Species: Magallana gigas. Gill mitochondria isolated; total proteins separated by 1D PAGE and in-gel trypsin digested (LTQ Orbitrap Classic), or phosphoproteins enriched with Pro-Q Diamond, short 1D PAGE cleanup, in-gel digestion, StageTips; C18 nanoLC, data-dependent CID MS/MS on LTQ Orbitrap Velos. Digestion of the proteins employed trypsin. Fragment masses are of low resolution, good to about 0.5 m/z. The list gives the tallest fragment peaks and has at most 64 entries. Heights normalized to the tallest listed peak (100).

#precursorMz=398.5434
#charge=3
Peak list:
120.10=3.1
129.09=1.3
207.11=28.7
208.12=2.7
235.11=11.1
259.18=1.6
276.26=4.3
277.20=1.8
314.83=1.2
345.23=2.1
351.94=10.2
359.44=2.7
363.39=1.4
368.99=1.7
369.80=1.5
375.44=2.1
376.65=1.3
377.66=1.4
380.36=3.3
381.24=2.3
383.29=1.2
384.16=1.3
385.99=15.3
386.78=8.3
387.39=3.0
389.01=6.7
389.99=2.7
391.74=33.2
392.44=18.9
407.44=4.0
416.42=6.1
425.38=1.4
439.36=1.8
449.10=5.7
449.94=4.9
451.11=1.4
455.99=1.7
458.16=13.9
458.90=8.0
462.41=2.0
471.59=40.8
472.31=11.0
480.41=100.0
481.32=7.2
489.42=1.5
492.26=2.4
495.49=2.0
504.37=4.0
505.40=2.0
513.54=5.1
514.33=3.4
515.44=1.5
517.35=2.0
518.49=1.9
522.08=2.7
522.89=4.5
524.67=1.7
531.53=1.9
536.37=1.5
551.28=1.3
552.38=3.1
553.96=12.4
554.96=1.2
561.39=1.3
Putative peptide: SFQEGKGDVVK
Match confidence: 0.99
Modified residues: none
Molecular formula: C52H84N14O18
Calculated mass: 1192.6088 Da
Precursor neutral mass: 1192.608 Da
Fragment annotation:
120.10,F immonium
207.11,a2
235.11,b2
351.94,y7++
480.41,y9++
492.26,b4
553.96,y10++